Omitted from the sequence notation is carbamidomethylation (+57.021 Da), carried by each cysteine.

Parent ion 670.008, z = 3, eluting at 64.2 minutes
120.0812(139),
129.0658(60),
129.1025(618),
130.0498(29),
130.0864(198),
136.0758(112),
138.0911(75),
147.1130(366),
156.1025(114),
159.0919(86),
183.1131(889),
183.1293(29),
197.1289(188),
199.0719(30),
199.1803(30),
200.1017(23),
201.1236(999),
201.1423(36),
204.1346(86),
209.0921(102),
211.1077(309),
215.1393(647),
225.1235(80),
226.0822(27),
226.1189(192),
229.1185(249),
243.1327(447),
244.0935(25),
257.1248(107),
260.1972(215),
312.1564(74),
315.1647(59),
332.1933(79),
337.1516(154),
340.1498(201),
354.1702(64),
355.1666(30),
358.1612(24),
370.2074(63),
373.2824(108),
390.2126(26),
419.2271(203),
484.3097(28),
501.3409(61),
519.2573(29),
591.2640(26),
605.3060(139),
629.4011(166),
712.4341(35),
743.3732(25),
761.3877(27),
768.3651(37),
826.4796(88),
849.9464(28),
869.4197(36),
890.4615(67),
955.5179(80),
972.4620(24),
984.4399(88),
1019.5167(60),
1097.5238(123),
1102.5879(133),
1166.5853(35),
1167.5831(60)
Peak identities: 201.1236 a2, 129.1025 y1-H2O, 147.1130 y1, 211.1077 b2-H2O, 229.1185 b2, 260.1972 y2, 340.1498 b3-H2O, 130.0864 y1-NH3, 629.4011 y6, 120.0812 imm. F, 1102.5879 y10-CH4SO, 373.2824 y3, 257.1248 internal GAQ, 826.4796 y8-CH4SO, 955.5179 y9-CH4SO, 370.2074 internal GAQL, 501.3409 y4, 1019.5167 y9, 712.4341 y7-CH4SO, 1166.5853 y10, 519.2573 internal ENKF, 484.3097 y4-NH3, 390.2126 internal NKF, 358.1612 b3, 972.4620 b8-NH3
Possible sequences:
1) EVELENKFENM(ox)GAQLLK	confident
Modified residues: oxidation on M11
Molecular formula: C87H142N22O30S
Monoisotopic mass: 2006.9983 Da
Bond coverage: 9 of 16
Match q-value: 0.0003
From protein: Chaperonin GroEL (groEL, Q73NH7)
Order taken from the database: E1-V2, L4-K7, E9-M11, G12-A13

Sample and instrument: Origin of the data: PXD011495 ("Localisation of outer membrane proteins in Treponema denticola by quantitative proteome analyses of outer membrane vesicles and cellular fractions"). Sample origin: Treponema denticola ATCC 35405. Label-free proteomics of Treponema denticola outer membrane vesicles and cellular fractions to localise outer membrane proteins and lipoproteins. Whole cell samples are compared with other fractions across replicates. Sample conditions: strain: ATCC 35405. The proteins had been digested by trypsin. The instrument was Q Exactive, and the fragmentation method was HCD.